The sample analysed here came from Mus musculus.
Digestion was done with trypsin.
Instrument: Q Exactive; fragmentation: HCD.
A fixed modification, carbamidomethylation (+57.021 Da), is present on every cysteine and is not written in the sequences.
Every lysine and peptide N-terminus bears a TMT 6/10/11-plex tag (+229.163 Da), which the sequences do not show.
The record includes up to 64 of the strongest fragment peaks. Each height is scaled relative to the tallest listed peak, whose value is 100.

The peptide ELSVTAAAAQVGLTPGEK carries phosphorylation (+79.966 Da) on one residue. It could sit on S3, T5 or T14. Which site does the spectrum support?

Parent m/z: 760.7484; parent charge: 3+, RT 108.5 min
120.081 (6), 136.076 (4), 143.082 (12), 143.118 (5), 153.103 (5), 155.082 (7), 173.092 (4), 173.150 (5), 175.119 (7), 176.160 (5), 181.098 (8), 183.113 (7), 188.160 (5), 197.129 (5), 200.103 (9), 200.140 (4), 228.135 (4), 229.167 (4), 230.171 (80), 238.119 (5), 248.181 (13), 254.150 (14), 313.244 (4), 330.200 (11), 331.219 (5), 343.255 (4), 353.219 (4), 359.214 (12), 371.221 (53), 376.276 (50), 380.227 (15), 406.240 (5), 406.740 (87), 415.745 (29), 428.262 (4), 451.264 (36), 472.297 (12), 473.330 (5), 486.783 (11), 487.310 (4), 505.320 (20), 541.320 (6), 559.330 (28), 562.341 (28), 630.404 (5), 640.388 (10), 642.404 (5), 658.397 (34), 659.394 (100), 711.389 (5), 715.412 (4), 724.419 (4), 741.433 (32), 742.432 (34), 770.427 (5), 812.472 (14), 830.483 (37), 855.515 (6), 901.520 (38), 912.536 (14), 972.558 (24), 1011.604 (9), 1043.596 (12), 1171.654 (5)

The modified residue is T14: ELSVTAAAAQVGLT[Phospho]PGEK. For b6 at 830.483, b7 at 901.520 and b8 at 972.558, T14 gives a match and placement on T5 gives none. Ion(s) b4 at 658.397, b6 at 830.483 and b7 at 901.520: match for T14, no match for S3.

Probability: 99%
Fragment annotation:
| m/z | ion |
|---|---|
| 143.082 | int(AA) |
| 155.082 | int(PG) |
| 173.092 | int(TA) |
| 200.103 | int(AQ) |
| 200.140 | int(QV-CO) |
| 228.135 | int(QV) |
| 230.171 | intact tag |
| 330.200 | y4++ |
| 331.219 | a1 |
| 359.214 | b1 |
| 376.276 | y1 |
| 428.262 | y6-H3PO4++ |
| 472.297 | b2 |
| 487.310 | y2-H2O |
| 505.320 | y2 |
| 541.320 | b3-H2O |
| 559.330 | b3 |
| 562.341 | y3 |
| 630.404 | a4 |
| 640.388 | b4-H2O |
| 658.397 | b4 |
| 659.394 | y4 |
| 741.433 | b5-H2O |
| 742.432 | y5-H3PO4 |
| 812.472 | b6-H2O |
| 830.483 | b6 |
| 855.515 | y6-H3PO4 |
| 901.520 | b7 |
| 912.536 | y7-H3PO4 |
| 972.558 | b8 |
| 1011.604 | y8-H3PO4 |
| 1043.596 | b9 |
| 1171.654 | b10 |